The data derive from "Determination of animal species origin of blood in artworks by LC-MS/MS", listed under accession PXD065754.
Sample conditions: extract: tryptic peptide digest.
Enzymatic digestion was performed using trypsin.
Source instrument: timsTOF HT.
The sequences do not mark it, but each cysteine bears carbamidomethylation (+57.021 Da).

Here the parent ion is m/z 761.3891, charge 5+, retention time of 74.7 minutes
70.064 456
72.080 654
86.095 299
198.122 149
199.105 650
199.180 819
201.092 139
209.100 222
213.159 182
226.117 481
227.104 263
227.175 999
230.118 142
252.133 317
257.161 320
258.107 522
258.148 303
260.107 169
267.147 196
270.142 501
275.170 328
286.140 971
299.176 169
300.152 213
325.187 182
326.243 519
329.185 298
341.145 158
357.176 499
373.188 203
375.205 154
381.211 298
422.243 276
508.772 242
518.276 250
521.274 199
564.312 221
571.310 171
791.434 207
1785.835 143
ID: PENFRLLGNVLVCVLAHHFGHDFNPQVQAAFQK - 0.90
Theoretical neutral mass: 3801.9314 Da
Precursor error: -5.9 ppm
Bond coverage: 8 of 32
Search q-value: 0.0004
Observed mass: 3801.909 Da
Peak identities: y2 275.170 | y3 422.243 | y5 564.312 | y7 791.434 | y9(2+) 508.772 | b2 227.104 | b3 341.145 | b9(2+) 521.274 | y2-H2O 257.161 | y2-NH3 258.148 | a2 199.105 | PQV internal 325.187 | LVC internal 373.188 | P immonium 70.064 | V immonium 72.080 | L/I immonium 86.095